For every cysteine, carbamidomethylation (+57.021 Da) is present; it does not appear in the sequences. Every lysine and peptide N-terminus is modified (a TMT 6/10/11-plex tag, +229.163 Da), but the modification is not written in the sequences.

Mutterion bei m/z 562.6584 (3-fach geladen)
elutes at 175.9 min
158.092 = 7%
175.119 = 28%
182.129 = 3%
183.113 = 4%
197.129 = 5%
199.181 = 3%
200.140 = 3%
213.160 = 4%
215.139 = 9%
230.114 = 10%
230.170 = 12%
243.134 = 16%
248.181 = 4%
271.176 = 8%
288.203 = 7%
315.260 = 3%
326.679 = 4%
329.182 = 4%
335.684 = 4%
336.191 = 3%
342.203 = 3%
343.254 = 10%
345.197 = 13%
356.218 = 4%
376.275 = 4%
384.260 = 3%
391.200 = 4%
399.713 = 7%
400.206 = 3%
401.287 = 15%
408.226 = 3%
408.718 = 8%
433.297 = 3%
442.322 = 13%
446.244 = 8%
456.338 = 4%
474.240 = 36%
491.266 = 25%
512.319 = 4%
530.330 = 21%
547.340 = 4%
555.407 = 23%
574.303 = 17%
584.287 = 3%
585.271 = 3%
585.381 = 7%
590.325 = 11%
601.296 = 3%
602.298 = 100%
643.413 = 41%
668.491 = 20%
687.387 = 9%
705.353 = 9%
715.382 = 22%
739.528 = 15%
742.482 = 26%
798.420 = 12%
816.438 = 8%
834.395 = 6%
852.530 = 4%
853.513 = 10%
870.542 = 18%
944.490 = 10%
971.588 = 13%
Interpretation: DEQITQVLELLR 0.99
Modifications: only the fixed ones; Mass error: -1.7 ppm; Source protein: GTPase IMAP family member 8 (GIMAP8, Q8ND71); Location: 176-187; Protein's organism: Homo sapiens; Observed mass: 1684.953 Da; Stretches of unproven order: none
Identified fragments: 602.30 b3, 643.41 y5, 474.24 b2, 175.12 y1, 742.48 y6, 715.38 b4, 530.33 y4, 870.54 y7, 574.30 a3, 243.13 int(LE), 401.29 y3, 971.59 y8, 345.20 b1, 230.17 intact tag, 798.42 b5-18, 230.11 int(TQ), 944.49 b6, 853.51 y7-17, 215.14 int(IT), 687.39 a4, 446.24 a2, 271.18 y2-17, 816.44 b5, 288.20 y2, 158.09 y1-17, 197.13 int(IT-18), 356.22 int(LEL), 213.16 int(VL), 512.32 y4-18, 329.18 int(TQV), 852.53 y7-18, 342.20 int(VLE), 384.26 y3-17, 584.29 b3-18, 585.27 b3-17

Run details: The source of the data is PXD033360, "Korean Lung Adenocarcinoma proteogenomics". The specimen is from Homo sapiens. The sample: material: lung tissue; clinical group: never-smoker lung adenocarcinoma without EGFR or ALK alteration; extract: tryptic peptides, high-pH reversed-phase fraction, global proteome; fraction: 23. The sample was digested using trypsin. Run on Q Exactive, fragmented with HCD.